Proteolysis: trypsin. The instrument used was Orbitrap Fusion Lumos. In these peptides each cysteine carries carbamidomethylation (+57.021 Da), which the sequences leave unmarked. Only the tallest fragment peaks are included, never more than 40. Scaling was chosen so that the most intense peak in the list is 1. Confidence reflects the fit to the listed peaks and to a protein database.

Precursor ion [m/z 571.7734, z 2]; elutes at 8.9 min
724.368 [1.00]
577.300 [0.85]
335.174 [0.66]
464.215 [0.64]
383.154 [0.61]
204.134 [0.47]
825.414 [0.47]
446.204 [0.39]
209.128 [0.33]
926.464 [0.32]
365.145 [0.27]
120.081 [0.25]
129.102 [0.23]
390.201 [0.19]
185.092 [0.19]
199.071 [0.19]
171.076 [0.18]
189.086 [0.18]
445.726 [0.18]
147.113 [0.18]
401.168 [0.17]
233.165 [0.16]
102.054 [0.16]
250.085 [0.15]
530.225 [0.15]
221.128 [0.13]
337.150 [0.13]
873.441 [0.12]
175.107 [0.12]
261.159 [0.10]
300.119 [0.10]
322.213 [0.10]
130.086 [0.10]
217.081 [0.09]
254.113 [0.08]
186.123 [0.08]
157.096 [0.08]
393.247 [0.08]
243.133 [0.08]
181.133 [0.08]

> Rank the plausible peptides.
ESTTFIEMGK
ID confidence: confident

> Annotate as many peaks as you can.
147.113,y_1
204.134,y_2
335.174,y_3
464.215,y_4
577.300,y_5
724.368,y_6
825.414,y_7
926.464,y_8
217.081,b_2
129.102,y_1-18
130.086,y_1-17
186.123,y_2-18
446.204,y_4-18
199.071,b_2-18
300.119,b_3-18
401.168,b_4-18
102.054,a_1
189.086,a_2
233.165,internal FI-28
243.133,internal IE
261.159,internal FI
390.201,internal FIE
120.081,F immonium

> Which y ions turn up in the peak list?
y1, y2, y3, y4, y5, y6, y7 and y8.

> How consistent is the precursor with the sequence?
Referenced to the computed m/z of 571.7735, the error is -0.2 ppm.